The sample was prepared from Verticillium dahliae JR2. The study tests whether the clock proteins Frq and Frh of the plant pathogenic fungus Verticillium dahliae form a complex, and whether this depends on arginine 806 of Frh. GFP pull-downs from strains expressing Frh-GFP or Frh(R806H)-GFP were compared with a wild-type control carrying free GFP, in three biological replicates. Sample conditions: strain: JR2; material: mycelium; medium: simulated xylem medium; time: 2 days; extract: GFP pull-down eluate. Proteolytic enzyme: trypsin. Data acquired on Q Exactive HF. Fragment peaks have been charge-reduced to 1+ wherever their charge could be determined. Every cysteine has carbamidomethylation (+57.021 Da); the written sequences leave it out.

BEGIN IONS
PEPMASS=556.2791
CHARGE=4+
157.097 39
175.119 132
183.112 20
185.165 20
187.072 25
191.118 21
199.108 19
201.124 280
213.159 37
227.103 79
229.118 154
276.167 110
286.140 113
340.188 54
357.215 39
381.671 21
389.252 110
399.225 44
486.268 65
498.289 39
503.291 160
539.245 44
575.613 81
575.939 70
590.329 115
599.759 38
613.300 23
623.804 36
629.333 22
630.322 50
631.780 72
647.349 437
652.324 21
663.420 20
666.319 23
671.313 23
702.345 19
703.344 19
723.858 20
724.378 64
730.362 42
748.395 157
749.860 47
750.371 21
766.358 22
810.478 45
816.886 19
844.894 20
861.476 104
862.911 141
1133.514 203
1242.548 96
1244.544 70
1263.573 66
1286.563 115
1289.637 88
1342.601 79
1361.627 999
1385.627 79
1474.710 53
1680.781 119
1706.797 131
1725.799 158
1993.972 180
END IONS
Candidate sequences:
- VEGVLPELVGGSADLTGSNLTR and a calcium ion in place of two protons (+37.947 Da), position not fixed by the fragments (prob. 90%)
Source protein: Transketolase (BJF96_g2608, A0A2J8FS45)
Residues: 369-390
Neutral mass: 2221.087 Da
Explained peaks: y1 = 175.119 | y2 = 276.167 | y3 = 389.252 | y4 = 503.291 | y5 = 590.329 | y6 = 647.349 | y7 = 748.395 | y8 = 861.476 | y13 = 1286.563 | y14 = 1385.627 | y15++ = 749.860 | y17++ = 862.911 | y20 = 1993.972 | b2 = 229.118 | b3 = 286.140 | b5 = 498.289 | b7 = 724.378 | b14 = 1361.627 | b15 = 1474.710 | y4-NH3 = 486.268 | y6-H2O = 629.333 | y6-NH3 = 630.322 | y17-H2O = 1706.797 | a2 = 201.124 | int(GV) = 157.097 | int(VL-CO) = 185.165 | int(EG) = 187.072 | int(PE-CO) = 199.108 | int(VL) = 213.159 | int(PE) = 227.103 | int(LPE) = 340.188 | int(EGVL) = 399.225